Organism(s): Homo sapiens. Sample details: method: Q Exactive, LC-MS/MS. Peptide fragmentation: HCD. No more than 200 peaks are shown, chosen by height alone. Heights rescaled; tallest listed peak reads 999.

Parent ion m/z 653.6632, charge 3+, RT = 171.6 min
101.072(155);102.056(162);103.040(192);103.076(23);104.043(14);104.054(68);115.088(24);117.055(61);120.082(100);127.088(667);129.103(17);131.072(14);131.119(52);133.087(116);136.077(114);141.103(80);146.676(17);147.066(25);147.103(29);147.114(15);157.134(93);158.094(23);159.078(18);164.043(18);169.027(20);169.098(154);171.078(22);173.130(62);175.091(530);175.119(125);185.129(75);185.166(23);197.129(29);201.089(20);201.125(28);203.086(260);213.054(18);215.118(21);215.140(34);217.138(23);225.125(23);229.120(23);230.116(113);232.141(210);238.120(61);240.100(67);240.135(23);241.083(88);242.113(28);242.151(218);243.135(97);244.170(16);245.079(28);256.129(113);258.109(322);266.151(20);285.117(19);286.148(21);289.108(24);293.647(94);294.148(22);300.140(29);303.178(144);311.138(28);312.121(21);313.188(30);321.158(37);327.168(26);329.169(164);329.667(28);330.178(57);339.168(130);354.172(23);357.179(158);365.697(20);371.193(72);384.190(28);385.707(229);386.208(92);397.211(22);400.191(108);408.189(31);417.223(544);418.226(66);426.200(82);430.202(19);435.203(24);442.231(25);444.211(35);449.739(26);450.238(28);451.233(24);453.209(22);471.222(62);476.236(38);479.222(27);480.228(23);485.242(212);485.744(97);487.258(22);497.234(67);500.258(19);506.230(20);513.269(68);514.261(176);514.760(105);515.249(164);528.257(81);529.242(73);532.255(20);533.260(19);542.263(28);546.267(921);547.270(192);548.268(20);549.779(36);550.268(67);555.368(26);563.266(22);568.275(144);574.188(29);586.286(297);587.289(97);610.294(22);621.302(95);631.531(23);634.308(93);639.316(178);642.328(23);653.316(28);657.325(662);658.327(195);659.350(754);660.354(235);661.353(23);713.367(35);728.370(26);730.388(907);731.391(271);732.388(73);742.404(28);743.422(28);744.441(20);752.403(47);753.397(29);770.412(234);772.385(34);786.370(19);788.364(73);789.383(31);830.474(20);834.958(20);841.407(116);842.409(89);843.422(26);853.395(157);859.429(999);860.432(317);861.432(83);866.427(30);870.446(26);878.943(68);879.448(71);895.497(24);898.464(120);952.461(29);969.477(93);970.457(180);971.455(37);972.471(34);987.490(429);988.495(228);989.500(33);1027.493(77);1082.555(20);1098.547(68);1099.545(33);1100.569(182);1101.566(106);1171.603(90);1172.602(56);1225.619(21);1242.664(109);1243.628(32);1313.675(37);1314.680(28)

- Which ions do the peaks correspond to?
  y1 +R 175.119, y2 +G 232.141, y3 +A 303.178, y4 +N 417.223, y5 +E 546.267, y6 +L 659.350, y6(2+) 330.178, y7 +A 730.388, y7(2+) 365.697, y8 +E 859.429, y9 +Q 987.490, y10 +L 1100.569, y11 +A 1171.603, y13 +AA 1313.675, y18(2+) 878.943, b2 +AM 203.086, b3 +P 300.140, b9 788.364, y1-NH3 158.094, y2-NH3 215.118, y3-NH3 286.148, y4-NH3 400.191, y5-H2O 528.257, y5-NH3 529.242, y6-NH3 642.328, y7-NH3 713.367, y7-NH3(2+) 357.179, y9-H2O 969.477, y9-NH3 970.457, y9-H2O(2+) 485.242, y12-NH3 1225.619, y18-NH3(2+) 870.446, a2 175.091, internal PA-CO 141.103, internal AL-CO 157.134, internal AS 159.078, internal PA 169.098, internal AL 185.129, internal EA 201.089, internal LE-CO 215.140, internal LE-H2O 225.125, internal SAA 230.116, internal PAS-H2O 238.120, internal QE-H2O 240.100, internal LQ 242.151, internal LE 243.135, internal PAS 256.129, internal QE 258.109, internal ALQ 313.188, internal LQE 371.193, internal ALQE 442.231, internal PASTS 444.211, internal PASTSA 515.249, imm. Q 101.072, imm. E 102.056, imm. M 104.054, y4 13C 418.226, y9-H2O(2+) 13C 485.744, y5 13C 547.270, y6 13C 660.354, y6 13C2 661.353, y7 13C 731.391, y7 13C2 732.388, y8 13C 860.432, y8 13C2 861.432, y18(2+) 13C 879.448, y9-NH3 13C 971.455, y9 13C 988.495, y9 13C2 989.500, y10 13C 1101.566, y11 13C 1172.602, y13 13C 1314.680

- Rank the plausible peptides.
  AMPASTSAAALQEALENAGR
P(correct): 99%
Close rivals: nothing close